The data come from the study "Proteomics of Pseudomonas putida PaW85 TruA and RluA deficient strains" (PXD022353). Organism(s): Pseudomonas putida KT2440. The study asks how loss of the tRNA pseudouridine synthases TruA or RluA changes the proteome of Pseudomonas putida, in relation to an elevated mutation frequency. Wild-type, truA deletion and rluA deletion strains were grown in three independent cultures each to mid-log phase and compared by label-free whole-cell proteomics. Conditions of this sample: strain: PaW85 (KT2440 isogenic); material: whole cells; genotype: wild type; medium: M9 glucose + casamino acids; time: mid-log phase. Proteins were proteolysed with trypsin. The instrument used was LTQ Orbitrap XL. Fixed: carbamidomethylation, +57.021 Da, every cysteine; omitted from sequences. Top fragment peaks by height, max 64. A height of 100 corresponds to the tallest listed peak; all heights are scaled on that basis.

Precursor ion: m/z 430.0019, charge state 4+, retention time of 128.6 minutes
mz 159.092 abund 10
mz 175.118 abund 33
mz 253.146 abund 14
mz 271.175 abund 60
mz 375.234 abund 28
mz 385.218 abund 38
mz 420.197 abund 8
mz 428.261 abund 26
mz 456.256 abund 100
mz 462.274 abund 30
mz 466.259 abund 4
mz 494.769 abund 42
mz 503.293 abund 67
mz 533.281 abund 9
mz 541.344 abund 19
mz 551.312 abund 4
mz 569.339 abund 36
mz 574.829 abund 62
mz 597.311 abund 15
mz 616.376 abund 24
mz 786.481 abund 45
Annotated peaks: 175.118 is y1 +R; 375.234 is y3 +SL; 503.293 is y5 +GA; 616.376 is y6 +L; 786.481 is y8 +GL; 462.274 is y9^2+ +H; 574.829 is y12^2+ +PGA; 385.218 is b3 +LRD; 456.256 is b4 +A; 569.339 is b5 +L; 466.259 is b9^2+; 494.769 is b10^2+ +G; 551.312 is b11^2+ +L; 271.175 is y2-NH3; 428.261 is y4-H2O; 541.344 is a5; 420.197 is int PGAHG; 533.281 is int PGAHGL
Top candidate: LRDALPGAHGLLGASLR
Certainty: 99%
Mods: none; Theoretical neutral mass: 1715.9795 Da; Protein: Phosphonate dehydrogenase (ptxD, Q88HI1); Residues the ladder does not order: L1-D3, P6-A8, G13-A14, S15-L16